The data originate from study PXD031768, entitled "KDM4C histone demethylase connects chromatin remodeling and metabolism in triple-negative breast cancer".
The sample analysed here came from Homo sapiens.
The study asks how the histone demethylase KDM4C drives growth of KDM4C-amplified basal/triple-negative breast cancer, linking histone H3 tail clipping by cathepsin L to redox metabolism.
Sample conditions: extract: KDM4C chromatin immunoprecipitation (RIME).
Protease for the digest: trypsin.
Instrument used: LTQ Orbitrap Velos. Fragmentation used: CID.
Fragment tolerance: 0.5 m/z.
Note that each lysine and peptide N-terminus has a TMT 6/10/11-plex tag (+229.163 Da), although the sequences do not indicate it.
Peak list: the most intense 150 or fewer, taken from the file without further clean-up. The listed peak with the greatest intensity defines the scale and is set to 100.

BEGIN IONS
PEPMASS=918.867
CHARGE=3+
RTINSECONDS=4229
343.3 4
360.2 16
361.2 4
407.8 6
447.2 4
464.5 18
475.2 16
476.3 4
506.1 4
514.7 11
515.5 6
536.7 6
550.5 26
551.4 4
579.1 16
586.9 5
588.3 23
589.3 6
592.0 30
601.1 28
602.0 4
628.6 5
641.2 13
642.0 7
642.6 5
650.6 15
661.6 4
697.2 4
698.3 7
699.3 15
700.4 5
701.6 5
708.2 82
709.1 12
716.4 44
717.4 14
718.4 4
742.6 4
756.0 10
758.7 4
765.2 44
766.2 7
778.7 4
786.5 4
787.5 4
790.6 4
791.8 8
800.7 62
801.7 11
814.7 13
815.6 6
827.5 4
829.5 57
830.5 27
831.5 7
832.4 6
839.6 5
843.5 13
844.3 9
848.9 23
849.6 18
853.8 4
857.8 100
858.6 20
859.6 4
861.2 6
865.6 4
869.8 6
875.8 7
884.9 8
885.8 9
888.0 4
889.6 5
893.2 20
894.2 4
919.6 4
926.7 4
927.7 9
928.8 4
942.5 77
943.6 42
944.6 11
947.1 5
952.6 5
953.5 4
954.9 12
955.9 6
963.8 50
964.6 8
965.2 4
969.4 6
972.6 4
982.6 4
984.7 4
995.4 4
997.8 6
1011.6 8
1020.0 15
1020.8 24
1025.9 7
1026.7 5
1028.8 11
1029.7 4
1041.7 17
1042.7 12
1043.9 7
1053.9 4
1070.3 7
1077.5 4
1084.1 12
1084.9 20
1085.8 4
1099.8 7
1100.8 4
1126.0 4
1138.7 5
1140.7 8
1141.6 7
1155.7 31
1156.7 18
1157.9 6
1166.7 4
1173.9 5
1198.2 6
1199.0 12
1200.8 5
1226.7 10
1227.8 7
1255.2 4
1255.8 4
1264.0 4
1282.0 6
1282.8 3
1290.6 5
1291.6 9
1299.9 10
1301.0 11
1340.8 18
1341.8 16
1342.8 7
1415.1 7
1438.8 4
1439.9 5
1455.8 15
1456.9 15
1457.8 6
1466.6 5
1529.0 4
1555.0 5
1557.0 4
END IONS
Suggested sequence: NKILTATVDNANVLLQIDNAR 99%
Modifications: only the fixed ones; Formula: C114[13C]8H210N32[15N]2O37; Calculated monoisotopic mass: 2753.5805 Da; Intensity explained: 60%; Bond coverage: 18 of 20; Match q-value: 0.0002; From protein: Keratin, type I cytoskeletal 14 (KRT14, P02533); Species: Homo sapiens; Order taken from the database: N1-K2, A20-R21
Peak labels: 857.8 = b12^2 | 708.2 = b9^2 | 942.5 = y8 | 800.7 = b11^2 | 829.5 = y7 | 963.8 = b14^2 | 716.4 = y6 | 765.2 = b10^2 | 943.6 = y8 M+1 | 1155.7 = y10 | 601.1 = b7^2 | 830.5 = y7 M+1 | 550.5 = b6^2 | 588.3 = y5 | 1340.8 = y12 | 1156.7 = y10 M+1 | 464.5 = b4^2 | 1041.7 = y9 | 360.2 = y3 | 1341.8 = y12 M+1 | 475.2 = y4 | 650.6 = b8^2 | 1020.0 = b15^2 | 1456.9 = y13 M+1 | 1455.8 = y13 | 699.3 = y6-17 | 717.4 = y6 M+1 | 814.7 = b3 | 1042.7 = y9 M+1 | 1084.1 = b16^2 | 1028.8 = b5 | 1226.7 = y11 | 1299.9 = b8 | 756.0 = b10-18^2 | 927.7 = b4 | 1140.7 = b17^2 | 1227.8 = y11 M+1 | 1099.8 = b6 | 589.3 = y5 M+1 | 815.6 = b3 M+1 | 701.6 = b2 | 1200.8 = b7 | 700.4 = y6-17 M+1 | 476.3 = y4 M+1 | 361.2 = y3 M+1 | 1100.8 = b6 M+1 | 1029.7 = b5 M+1 | 928.8 = b4 M+1 | 1255.2 = b19^2 | 1529.0 = b10